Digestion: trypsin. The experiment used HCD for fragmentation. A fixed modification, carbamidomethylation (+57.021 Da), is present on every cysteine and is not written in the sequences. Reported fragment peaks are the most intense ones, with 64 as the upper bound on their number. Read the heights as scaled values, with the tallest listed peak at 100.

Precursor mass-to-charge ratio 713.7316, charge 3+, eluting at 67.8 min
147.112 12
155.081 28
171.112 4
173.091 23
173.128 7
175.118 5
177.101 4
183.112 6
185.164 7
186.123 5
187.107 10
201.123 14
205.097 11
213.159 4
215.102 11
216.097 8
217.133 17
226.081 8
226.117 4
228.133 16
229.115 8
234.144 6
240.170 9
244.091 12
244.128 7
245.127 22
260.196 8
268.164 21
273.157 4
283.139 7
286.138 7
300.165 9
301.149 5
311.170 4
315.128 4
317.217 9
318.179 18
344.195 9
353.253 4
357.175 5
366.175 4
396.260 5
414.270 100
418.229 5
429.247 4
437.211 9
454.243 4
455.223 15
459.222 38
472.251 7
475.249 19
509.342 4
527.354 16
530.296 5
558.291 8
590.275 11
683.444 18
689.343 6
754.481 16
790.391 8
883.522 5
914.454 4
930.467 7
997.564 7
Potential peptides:
- TAAGK(+43.01)PFVDVLNEAGVLPGIK (confidence 0.90)
Formula: C97H159N25O29
Monoisotopic mass: 2138.1736 Da
Mass error: -0.3 ppm
Intensity explained: 74%
Backbone bonds with an ion: 14 of 20
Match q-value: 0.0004
Measured neutral mass: 2138.173 Da
Ions assigned:
147.11,y1
260.20,y2
317.22,y3
414.27,y4
527.35,y5
683.44,y7
754.48,y8
883.52,y9
997.56,y10
173.09,b2
244.13,b3
301.15,b4
472.25,b5
930.47,b9
396.26,y4-H2O
155.08,b2-H2O
226.12,b3-H2O
283.14,b4-H2O
454.24,b5-H2O
455.22,b5-NH3
273.16,a4
171.11,int GI
185.16,int VL-CO
187.11,int VD-CO
213.16,int VL
215.10,int VD
216.10,int NE-CO
217.13,int PF-CO
226.08,int NE-H2O
228.13,int LN
244.09,int NE
245.13,int PF
268.16,int LPG
300.17,int AGK(+43.01)
315.13,int NEA
344.20,int PFV
357.18,int LNE
459.22,int PFVD
558.29,int PFVDV